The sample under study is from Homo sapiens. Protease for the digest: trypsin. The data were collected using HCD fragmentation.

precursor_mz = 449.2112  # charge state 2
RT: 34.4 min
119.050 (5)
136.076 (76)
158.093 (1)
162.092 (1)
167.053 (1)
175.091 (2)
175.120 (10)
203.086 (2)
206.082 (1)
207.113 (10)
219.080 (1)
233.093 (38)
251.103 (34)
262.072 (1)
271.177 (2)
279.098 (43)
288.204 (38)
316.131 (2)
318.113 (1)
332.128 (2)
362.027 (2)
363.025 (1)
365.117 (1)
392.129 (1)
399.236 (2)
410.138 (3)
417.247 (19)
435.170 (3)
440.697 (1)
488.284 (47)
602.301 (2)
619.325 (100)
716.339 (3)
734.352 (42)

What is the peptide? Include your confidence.
YDMAQ[Deamidated]LR (0.99)

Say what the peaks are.
175.120 y1; 288.204 y2; 417.247 y3; 488.284 y4; 619.325 y5; 734.352 y6; 279.098 b2; 410.138 b3; 158.093 y1-NH3; 271.177 y2-NH3; 399.236 y3-H2O; 602.301 y5-NH3; 716.339 y6-H2O; 392.129 b3-H2O; 251.103 a2; 440.697 precursor-NH3 2+; 175.091 internal MA-CO; 203.086 internal MA; 318.113 internal DMA; 332.128 internal MAQ[Deamidated]; 136.076 Y immonium